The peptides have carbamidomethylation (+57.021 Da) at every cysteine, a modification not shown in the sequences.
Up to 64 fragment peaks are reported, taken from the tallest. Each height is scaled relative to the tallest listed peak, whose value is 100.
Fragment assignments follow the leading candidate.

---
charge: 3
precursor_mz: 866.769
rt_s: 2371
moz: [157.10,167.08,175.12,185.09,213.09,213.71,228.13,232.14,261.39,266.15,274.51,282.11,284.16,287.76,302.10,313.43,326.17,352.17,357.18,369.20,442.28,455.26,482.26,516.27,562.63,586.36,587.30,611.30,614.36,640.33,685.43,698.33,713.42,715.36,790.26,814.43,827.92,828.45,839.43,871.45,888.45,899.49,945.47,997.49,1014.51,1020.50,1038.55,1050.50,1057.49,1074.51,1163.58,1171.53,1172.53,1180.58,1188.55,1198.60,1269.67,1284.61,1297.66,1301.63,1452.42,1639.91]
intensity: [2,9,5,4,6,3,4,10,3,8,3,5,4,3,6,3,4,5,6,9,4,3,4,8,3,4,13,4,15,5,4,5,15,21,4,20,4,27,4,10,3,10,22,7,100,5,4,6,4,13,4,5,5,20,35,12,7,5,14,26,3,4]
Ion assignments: 175.12 = y(1), 232.14 = y(2), 369.20 = y(3), 516.27 = y(4), 587.30 = y(5), 715.36 = y(6), 814.43 = y(7), 945.47 = y(8), 1074.51 = y(9), 1188.55 = y(10), 1301.63 = y(11), 442.28 = b(4), 614.36 = b(6), 713.42 = b(7), 828.45 = b(8), 899.49 = b(9), 1014.51 = b(10), 1198.60 = b(12), 1297.66 = b(13), 352.17 = y(3)-NH3, 698.33 = y(6)-NH3, 1171.53 = y(10)-NH3, 1284.61 = y(11)-NH3, 997.49 = b(10)-NH3, 1180.58 = b(12)-H2O, 640.33 = b(13)-H2O++, 586.36 = a(6), 685.43 = a(7), 1269.67 = a(13), 157.10 = internal PS-CO, 167.08 = internal PS-H2O, 185.09 = internal PS, 213.09 = internal DP, 228.13 = internal LN, 266.15 = internal PSV-H2O, 284.16 = internal PSV, 302.10 = internal DAD, 357.18 = internal LNE, 1172.53 = y(10)-NH3 M+1
Best candidate: RATITAVDADPSVLNEMVQAFHGR (99%)
Modifications: none | Molecular formula: C111H180N34O36S | Theoretical neutral mass: 2597.3020 Da | Cleavages seen: 18 of 23 | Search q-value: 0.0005 | Organism: Flavobacterium johnsoniae | Order not shown by the fragments: R1-I4, T5-A6, P11-S12

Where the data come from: Sampled organism(s): Flavobacterium johnsoniae UW101. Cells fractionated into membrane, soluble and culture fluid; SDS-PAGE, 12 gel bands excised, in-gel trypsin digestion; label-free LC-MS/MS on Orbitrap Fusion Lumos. Experimental condition: strain: UW101; material: soluble fraction; extract: SDS-PAGE gel bands, trypsin digest. Digestion of the proteins employed trypsin. The measurements were made on Orbitrap Fusion Lumos.